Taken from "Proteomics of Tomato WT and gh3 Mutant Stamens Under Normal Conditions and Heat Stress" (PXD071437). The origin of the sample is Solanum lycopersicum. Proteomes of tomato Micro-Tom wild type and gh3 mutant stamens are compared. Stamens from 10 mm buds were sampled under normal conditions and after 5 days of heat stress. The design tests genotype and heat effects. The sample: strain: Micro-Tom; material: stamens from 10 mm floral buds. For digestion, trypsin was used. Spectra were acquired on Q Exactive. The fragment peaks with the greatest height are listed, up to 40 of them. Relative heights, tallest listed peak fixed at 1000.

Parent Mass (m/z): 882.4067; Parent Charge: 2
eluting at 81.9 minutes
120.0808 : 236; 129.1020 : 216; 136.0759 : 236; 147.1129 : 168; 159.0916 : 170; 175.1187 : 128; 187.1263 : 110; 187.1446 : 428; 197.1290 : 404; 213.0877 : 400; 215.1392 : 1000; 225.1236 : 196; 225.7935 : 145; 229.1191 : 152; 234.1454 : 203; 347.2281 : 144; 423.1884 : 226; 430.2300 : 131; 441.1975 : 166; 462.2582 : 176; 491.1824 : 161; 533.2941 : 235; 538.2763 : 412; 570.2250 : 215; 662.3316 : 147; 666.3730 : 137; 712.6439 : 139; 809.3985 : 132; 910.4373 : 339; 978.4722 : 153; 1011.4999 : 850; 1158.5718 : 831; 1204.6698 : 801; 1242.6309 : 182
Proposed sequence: ELDTM[Oxidation]FTTFEADLSK (0.99)
Matched intensity: 53%
Backbone bonds with an ion: 10 of 14
Taxon: Solanum lycopersicum
Order taken from the database: E1-M5
Fragment ions: 147.1129 [y1] | 234.1454 [y2] | 347.2281 [y3] | 462.2582 [y4] | 533.2941 [y5] | 662.3316 [y6] | 809.3985 [y7] | 910.4373 [y8] | 1011.4999 [y9] | 1158.5718 [y10] | 129.1020 [y1-H2O] | 225.1236 [b2-H2O] | 441.1975 [b4-H2O] | 215.1392 [a2] | 229.1191 [int(LD)] | 120.0808 [imm(F)]